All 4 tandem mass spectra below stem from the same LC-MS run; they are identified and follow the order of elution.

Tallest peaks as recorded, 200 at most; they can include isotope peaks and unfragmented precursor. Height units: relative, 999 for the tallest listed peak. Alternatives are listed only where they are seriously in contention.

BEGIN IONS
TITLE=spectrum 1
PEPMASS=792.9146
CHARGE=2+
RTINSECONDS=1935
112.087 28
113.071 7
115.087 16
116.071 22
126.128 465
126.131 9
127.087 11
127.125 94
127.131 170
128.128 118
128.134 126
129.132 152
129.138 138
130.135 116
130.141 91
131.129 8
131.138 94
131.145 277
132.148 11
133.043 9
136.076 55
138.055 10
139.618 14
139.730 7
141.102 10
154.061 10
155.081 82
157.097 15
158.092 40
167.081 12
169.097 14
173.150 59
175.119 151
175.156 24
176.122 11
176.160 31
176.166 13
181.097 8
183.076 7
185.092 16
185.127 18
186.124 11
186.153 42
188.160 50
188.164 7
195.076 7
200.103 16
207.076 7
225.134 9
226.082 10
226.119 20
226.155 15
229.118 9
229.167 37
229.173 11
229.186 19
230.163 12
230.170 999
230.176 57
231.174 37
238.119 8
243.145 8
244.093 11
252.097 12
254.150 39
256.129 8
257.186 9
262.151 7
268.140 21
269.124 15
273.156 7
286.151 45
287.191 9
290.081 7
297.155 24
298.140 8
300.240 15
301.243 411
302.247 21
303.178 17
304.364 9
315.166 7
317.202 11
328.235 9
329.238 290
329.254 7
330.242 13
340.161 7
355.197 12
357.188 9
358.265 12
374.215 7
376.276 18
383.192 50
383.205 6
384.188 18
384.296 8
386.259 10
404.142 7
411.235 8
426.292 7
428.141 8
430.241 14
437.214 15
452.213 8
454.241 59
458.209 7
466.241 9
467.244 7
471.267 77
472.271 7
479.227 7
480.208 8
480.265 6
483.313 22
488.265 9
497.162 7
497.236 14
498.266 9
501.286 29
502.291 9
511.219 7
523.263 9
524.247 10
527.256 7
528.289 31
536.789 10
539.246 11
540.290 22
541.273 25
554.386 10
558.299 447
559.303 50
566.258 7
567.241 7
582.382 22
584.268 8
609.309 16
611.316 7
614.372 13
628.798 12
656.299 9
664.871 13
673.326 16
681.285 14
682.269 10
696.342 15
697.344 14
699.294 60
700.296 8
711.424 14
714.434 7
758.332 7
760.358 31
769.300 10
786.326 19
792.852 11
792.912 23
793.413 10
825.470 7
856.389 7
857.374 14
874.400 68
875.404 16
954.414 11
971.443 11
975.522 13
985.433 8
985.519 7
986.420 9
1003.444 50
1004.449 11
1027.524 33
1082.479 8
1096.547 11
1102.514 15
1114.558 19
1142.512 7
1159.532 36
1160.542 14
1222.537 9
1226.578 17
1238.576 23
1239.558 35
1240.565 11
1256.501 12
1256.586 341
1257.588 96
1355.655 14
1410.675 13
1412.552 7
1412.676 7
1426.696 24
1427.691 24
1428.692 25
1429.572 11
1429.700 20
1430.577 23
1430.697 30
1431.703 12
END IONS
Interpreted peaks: 175.119 (y1), 303.178 (y2), 374.215 (y3), 471.267 (y4), 558.299 (y5), 673.326 (y6), 760.358 (y7), 874.400 (y8), 1003.444 (y9), 1102.514 (y10), 1159.532 (y11), 1256.586 (y12), 628.798 (y12^2), 329.238 (b1), 426.292 (b2), 483.313 (b3), 582.382 (b4), 711.424 (b5), 825.470 (b6), 1027.524 (b8), 1114.558 (b9), 158.092 (y1-NH3), 286.151 (y2-NH3), 357.188 (y3-NH3), 454.241 (y4-NH3), 540.290 (y5-H2O), 541.273 (y5-NH3), 656.299 (y6-NH3), 856.389 (y8-H2O), 857.374 (y8-NH3), 985.433 (y9-H2O), 986.420 (y9-NH3), 1142.512 (y11-NH3), 1238.576 (y12-H2O), 1239.558 (y12-NH3), 1096.547 (b9-H2O), 301.243 (a1), 554.386 (a4), 792.912 (parent^2), 127.087 (int PG-CO), 141.102 (int PA-CO), 155.081 (int PG), 157.097 (int GV), 167.081 (int SP-H2O), 169.097 (int PA), 185.092 (int SP), 200.103 (int AQ), 226.082 (int EN-H2O), 229.118 (int VE), 238.119 (int SPA-H2O), 244.093 (int EN), 254.150 (int PGV), 256.129 (int SPA), 297.155 (int PAQ), 383.192 (int PGVE), 384.188 (int SPAQ), 404.142 (int NSDS), 497.236 (int PGVEN), 584.268 (int PGVENS), 112.087 (imm R-NH3), 230.170 (tag ion), 126.128 (reporter ion), 126.131 (reporter ion), 127.125 (reporter ion), 127.131 (reporter ion), 128.128 (reporter ion), 128.134 (reporter ion), 129.132 (reporter ion), 129.138 (reporter ion), 130.135 (reporter ion), 130.141 (reporter ion), 131.138 (reporter ion), 131.145 (reporter ion), 132.148 (reporter ion+i), 176.122 (y1+i), 231.174 (tag ion+i), 302.247 (a1+i), 330.242 (b1+i), 472.271 (y4+i), 559.303 (y5+i), 793.413 (parent^2+i), 875.404 (y8+i), 1004.449 (y9+i), 1160.542 (y11+i), 1240.565 (y12-NH3+i), 1257.588 (y12+i)
Possible sequences:
1. (tmt)-VPGVENSDSPAQR 99%
Precursor error: +2.5 ppm
Bond coverage: 12 of 12
Protein's organism: Homo sapiens

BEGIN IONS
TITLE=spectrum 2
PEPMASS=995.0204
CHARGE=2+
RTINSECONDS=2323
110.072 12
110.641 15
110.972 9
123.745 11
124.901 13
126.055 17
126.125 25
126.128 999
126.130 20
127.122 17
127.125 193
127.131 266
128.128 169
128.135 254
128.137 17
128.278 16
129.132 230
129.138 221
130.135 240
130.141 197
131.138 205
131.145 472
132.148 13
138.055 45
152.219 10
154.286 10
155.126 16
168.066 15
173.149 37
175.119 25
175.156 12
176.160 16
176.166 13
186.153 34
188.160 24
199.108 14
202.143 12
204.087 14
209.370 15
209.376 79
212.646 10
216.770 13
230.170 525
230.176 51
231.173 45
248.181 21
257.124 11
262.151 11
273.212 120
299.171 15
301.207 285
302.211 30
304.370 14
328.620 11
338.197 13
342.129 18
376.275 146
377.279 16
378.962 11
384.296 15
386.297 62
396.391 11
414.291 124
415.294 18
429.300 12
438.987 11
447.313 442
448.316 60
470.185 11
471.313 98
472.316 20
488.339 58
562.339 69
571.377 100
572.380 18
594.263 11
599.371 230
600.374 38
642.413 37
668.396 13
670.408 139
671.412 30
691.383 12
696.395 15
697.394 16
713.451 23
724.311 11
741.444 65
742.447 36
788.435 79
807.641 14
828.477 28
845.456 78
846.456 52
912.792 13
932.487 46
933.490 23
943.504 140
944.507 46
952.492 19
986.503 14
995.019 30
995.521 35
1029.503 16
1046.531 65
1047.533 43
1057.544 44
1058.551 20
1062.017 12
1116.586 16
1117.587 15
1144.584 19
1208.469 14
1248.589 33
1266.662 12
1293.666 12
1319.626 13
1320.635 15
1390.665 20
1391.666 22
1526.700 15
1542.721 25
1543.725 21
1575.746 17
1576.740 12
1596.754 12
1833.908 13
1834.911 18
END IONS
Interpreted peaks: 376.275 (y1), 447.313 (y2), 562.339 (y3), 691.383 (y4), 788.435 (y5), 845.456 (y6), 932.487 (y7), 1046.531 (y8), 1248.589 (y10), 1319.626 (y11), 1390.665 (y12), 1575.746 (y14), 301.207 (b1), 414.291 (b2), 471.313 (b3), 599.371 (b4), 670.408 (b5), 741.444 (b6), 828.477 (b7), 943.504 (b8), 1057.544 (b9), 1144.584 (b10), 1542.721 (b14), 429.300 (y2-H2O), 1029.503 (y8-NH3), 273.212 (a1), 386.297 (a2), 571.377 (a4), 642.413 (a5), 713.451 (a6), 1116.586 (a10), 986.503 (parent-NH3^2), 995.019 (parent^2), 257.124 (int GQA), 299.171 (int LGQ), 342.129 (int PED), 230.170 (tag ion), 126.125 (reporter ion), 126.128 (reporter ion), 126.130 (reporter ion), 127.122 (reporter ion), 127.125 (reporter ion), 127.131 (reporter ion), 128.128 (reporter ion), 128.135 (reporter ion), 128.137 (reporter ion), 129.132 (reporter ion), 129.138 (reporter ion), 130.135 (reporter ion), 130.141 (reporter ion), 131.138 (reporter ion), 131.145 (reporter ion), 132.148 (reporter ion+i), 231.173 (tag ion+i), 302.211 (b1+i), 377.279 (y1+i), 415.294 (b2+i), 448.316 (y2+i), 472.316 (b3+i), 572.380 (a4+i), 600.374 (b4+i), 671.412 (b5+i), 742.447 (b6+i), 846.456 (y6+i), 933.490 (y7+i), 944.507 (b8+i), 995.521 (parent^2+i), 1047.533 (y8+i), 1058.551 (b9+i), 1117.587 (a10+i), 1320.635 (y11+i), 1391.666 (y12+i), 1543.725 (b14+i), 1576.740 (y14+i)
Possible sequences:
1. (tmt)-ALGQAASDNSGPEDAK(tmt) 99%
Precursor error: +2.3 ppm
Bond coverage: 15 of 15

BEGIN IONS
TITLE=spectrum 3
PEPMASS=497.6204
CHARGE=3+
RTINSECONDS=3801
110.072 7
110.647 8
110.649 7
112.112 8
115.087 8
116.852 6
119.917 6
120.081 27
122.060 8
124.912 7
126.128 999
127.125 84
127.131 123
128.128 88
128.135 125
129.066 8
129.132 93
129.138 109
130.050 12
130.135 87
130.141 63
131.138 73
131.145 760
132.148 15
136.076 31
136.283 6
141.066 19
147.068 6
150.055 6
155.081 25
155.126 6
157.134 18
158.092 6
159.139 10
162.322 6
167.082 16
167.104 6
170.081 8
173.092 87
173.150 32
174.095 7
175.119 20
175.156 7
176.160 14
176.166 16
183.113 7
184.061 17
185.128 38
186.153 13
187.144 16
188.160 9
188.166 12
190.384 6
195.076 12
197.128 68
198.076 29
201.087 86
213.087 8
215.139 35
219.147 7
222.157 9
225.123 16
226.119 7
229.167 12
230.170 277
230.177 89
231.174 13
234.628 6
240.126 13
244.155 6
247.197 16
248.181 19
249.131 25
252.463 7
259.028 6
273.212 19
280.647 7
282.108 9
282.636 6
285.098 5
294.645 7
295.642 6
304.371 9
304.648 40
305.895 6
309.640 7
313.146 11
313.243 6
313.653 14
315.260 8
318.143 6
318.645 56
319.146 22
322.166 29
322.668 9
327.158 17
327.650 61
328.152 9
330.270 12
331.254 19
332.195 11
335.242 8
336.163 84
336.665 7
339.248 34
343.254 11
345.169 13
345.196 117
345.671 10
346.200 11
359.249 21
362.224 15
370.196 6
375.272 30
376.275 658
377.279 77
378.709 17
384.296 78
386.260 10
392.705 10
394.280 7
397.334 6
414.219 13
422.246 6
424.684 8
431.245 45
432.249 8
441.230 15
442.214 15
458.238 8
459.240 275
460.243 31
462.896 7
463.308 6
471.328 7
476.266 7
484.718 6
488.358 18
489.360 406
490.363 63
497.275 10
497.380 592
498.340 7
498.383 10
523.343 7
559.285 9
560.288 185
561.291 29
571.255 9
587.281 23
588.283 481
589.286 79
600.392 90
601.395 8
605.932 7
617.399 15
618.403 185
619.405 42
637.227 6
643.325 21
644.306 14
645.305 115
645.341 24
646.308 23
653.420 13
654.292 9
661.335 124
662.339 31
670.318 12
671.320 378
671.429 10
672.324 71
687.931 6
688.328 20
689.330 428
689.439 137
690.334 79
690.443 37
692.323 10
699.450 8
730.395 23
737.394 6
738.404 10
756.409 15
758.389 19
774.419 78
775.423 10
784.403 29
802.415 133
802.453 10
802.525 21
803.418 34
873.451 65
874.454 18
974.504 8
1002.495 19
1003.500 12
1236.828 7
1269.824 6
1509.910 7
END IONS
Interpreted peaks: 376.275 (y1), 489.360 (y2), 618.403 (y3), 689.439 (y4), 802.525 (y5), 345.196 (b1), 459.240 (b2), 588.283 (b3), 689.330 (b4), 802.415 (b5), 873.451 (b6), 1002.495 (b7), 359.249 (y1-NH3), 600.392 (y3-H2O), 671.429 (y4-H2O), 441.230 (b2-H2O), 442.214 (b2-NH3), 571.255 (b3-NH3), 671.320 (b4-H2O), 784.403 (b5-H2O), 431.245 (a2), 560.288 (a3), 661.335 (a4), 774.419 (a5), 974.504 (a7), 157.134 (int LA-CO), 173.092 (int AE-CO), 185.128 (int LA), 187.144 (int TL-CO), 197.128 (int TL-H2O), 201.087 (int AE), 215.139 (int TL), 230.170 (tag ion), 126.128 (reporter ion), 127.125 (reporter ion), 127.131 (reporter ion), 128.128 (reporter ion), 128.135 (reporter ion), 129.132 (reporter ion), 129.138 (reporter ion), 130.135 (reporter ion), 130.141 (reporter ion), 131.138 (reporter ion), 131.145 (reporter ion), 132.148 (reporter ion+i), 174.095 (int AE-CO+i), 231.174 (tag ion+i), 346.200 (b1+i), 377.279 (y1+i), 432.249 (a2+i), 460.243 (b2+i), 490.363 (y2+i), 561.291 (a3+i), 589.286 (b3+i), 601.395 (y3-H2O+i), 619.405 (y3+i), 662.339 (a4+i), 672.324 (b4-H2O+i), 690.334 (b4+i), 690.443 (y4+i), 775.423 (a5+i), 803.418 (b5+i), 874.454 (b6+i), 1003.500 (b7+i)
Possible sequences:
1. (tmt)-DNETLAELK(tmt) 99%
Precursor error: +0.0 ppm
Bond coverage: 8 of 8
Protein's organism: Homo sapiens

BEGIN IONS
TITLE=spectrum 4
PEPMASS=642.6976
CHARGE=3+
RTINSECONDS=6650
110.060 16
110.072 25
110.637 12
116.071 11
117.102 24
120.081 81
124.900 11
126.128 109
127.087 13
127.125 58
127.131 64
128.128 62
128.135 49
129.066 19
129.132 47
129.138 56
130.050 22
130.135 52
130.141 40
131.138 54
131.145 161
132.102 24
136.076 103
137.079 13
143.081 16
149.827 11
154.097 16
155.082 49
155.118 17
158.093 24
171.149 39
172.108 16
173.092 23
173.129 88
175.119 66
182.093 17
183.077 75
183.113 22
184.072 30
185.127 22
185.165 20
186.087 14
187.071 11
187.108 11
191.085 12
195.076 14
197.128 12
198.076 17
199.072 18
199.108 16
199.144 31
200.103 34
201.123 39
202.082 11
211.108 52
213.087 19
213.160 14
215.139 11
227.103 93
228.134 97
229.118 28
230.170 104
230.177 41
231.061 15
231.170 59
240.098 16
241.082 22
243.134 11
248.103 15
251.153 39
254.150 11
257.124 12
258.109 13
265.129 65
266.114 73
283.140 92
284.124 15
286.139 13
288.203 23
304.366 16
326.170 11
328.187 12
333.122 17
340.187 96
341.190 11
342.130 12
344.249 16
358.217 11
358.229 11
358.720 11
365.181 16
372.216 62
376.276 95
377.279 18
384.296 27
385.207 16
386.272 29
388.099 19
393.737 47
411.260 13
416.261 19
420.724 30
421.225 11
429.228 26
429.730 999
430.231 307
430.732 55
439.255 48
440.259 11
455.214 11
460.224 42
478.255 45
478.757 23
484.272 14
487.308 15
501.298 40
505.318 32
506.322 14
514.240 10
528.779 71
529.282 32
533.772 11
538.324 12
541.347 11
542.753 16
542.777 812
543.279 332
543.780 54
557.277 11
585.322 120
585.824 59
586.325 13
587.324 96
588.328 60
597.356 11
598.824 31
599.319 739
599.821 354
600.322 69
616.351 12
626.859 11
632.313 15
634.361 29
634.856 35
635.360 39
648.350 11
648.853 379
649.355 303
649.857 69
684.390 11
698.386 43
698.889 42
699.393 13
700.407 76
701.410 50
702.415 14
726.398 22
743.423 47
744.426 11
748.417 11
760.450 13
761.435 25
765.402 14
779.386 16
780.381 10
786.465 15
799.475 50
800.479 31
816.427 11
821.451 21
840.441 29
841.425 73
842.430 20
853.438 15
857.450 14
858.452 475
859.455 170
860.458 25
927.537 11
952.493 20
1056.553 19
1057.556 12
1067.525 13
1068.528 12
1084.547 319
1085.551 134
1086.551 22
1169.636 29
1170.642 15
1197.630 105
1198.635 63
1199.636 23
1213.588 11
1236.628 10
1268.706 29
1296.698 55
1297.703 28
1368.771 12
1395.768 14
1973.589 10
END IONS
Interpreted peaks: 132.102 (y1), 231.170 (y2), 386.272 (b1), 501.298 (b2), 251.153 (b2^2), 743.423 (b4), 372.216 (b4^2), 858.452 (b5), 429.730 (b5^2), 478.255 (b6^2), 1084.547 (b7), 542.777 (b7^2), 1197.630 (b8), 599.319 (b8^2), 1296.698 (b9), 648.853 (b9^2), 1395.768 (b10), 698.386 (b10^2), 213.160 (y2-H2O), 484.272 (b2-NH3), 597.356 (b3-NH3), 726.398 (b4-NH3), 840.441 (b5-H2O), 841.425 (b5-NH3), 420.724 (b5-H2O^2), 1067.525 (b7-NH3), 533.772 (b7-H2O^2), 1056.553 (a7), 1169.636 (a8), 1268.706 (a9), 155.082 (int AT-H2O), 171.149 (int VV-CO), 172.108 (int QA-CO), 173.092 (int AT), 173.129 (int TV-CO), 183.113 (int TV-H2O), 199.108 (int PE-CO), 199.144 (int VV), 200.103 (int QA), 201.123 (int TV), 213.087 (int DP), 215.139 (int IE-CO), 227.103 (int PE), 228.134 (int VQ), 229.118 (int DI), 243.134 (int IE), 340.187 (int PEI), 342.130 (int EDP), 439.255 (int PEIV), 455.214 (int IEDP), 538.324 (int PEIVV), 230.170 (tag ion), 126.128 (reporter ion), 127.125 (reporter ion), 127.131 (reporter ion), 128.128 (reporter ion), 128.135 (reporter ion), 129.132 (reporter ion), 129.138 (reporter ion), 130.135 (reporter ion), 130.141 (reporter ion), 131.138 (reporter ion), 131.145 (reporter ion), 341.190 (int PEI+i), 421.225 (b5-H2O^2+i), 430.231 (b5^2+i), 430.732 (b5^2+2i), 440.259 (int PEIV+i), 478.757 (b6^2+i), 543.279 (b7^2+i), 543.780 (b7^2+2i), 599.821 (b8^2+i), 600.322 (b8^2+2i), 649.355 (b9^2+i), 649.857 (b9^2+2i), 698.889 (b10^2+i), 699.393 (b10^2+2i), 744.426 (b4+i), 842.430 (b5-NH3+i), 859.455 (b5+i), 860.458 (b5+2i), 1057.556 (a7+i), 1068.528 (b7-NH3+i), 1085.551 (b7+i), 1086.551 (b7+2i), 1170.642 (a8+i), 1198.635 (b8+i), 1199.636 (b8+2i), 1297.703 (b9+i)
Possible sequences:
1. (tmt)-RDIEDPEIVVQATVL 99%
Precursor error: +1.9 ppm
Bond coverage: 11 of 14
Protein's organism: Homo sapiens

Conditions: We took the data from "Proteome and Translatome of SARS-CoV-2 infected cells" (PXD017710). This one is from Homo sapiens. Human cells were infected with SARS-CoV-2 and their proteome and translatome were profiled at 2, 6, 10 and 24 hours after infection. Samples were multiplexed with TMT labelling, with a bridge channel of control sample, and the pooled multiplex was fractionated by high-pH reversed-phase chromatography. Methanol/chloroform precipitation, urea lysis, LysC/trypsin digestion, C18 SepPak desalting, TMT labelling, pooling, high-pH reversed-phase fractionation (8 fractions); Q Exactive HF. Recorded for this sample: run type: fraction series; material: cells; fraction: 2. Proteolysis was carried out with trypsin. The measurements used Q Exactive HF as the mass spectrometer and HCD for fragmentation.